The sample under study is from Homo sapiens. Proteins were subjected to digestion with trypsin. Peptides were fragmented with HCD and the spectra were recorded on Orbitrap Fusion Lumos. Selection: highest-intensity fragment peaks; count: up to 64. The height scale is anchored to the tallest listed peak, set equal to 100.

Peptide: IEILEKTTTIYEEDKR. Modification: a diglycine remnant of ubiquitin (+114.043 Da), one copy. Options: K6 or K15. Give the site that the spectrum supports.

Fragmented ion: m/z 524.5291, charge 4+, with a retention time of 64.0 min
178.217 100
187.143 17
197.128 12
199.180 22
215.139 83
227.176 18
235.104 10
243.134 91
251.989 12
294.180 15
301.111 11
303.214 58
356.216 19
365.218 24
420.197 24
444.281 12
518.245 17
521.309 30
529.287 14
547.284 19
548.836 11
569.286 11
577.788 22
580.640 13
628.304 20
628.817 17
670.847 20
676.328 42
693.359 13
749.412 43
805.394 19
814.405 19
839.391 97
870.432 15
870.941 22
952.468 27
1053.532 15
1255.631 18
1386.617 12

Site: K6. Peptide: IEILEK[+114.0429]TTTIYEEDKR. Take y2 at 303.214, y6^2 at 420.197 and y6 at 839.391: this evidence fits K6 and not K15.

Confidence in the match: near certain, 99%
Annotated peaks: [(199.180, "int(IL-28)"), (215.139, "a2"), (227.176, "int(IL)"), (243.134, "b2"), (303.214, "y2"), (356.216, "b3"), (420.197, "y6^2"), (547.284, "y4"), (569.286, "y9-17^2"), (577.788, "y9^2"), (580.640, "y13^3"), (628.304, "y10^2"), (676.328, "y5"), (805.394, "y12-17^2"), (839.391, "y6"), (870.432, "y13^2"), (952.468, "y7"), (1053.532, "y8"), (1255.631, "y10")]